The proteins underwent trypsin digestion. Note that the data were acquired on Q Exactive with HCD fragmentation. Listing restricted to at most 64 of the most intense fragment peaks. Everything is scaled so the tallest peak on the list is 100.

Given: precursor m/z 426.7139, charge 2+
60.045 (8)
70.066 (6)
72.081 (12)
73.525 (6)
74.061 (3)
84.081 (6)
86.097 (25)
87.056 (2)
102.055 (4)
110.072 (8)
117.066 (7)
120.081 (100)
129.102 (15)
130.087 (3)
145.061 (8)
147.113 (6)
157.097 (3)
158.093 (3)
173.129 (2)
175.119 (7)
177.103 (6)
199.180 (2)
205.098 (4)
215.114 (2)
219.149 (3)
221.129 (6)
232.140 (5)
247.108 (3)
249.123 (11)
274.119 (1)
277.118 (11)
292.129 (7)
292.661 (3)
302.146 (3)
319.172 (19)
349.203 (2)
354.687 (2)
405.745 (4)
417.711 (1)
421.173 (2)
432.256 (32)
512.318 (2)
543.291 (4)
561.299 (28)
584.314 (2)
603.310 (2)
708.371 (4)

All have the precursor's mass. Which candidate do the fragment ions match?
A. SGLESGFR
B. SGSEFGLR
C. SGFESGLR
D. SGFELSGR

It is D, SGFELSGR. Matching the b and y ions to the spectrum gives 4 for A, 4 for B, 8 for C and 10 for D.

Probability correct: 99%
Marked peaks: y1 at 175.119, y2 at 232.140, y3 at 319.172, y4 at 432.256, y5 at 561.299, y6 at 708.371, y6^2 at 354.687, b2 at 145.061, b3 at 292.129, b4 at 421.173, y1-NH3 at 158.093, y2-NH3 at 215.114, y3-NH3 at 302.146, y5-H2O at 543.291, b3-H2O at 274.119, a1 at 60.045, a2 at 117.066, precursor-H2O^2 at 417.711, internal-GF-CO at 177.103, internal-GF at 205.098, internal-FE-CO at 249.123, internal-FE at 277.118, imm. L/I at 86.097, imm. E at 102.055, imm. F at 120.081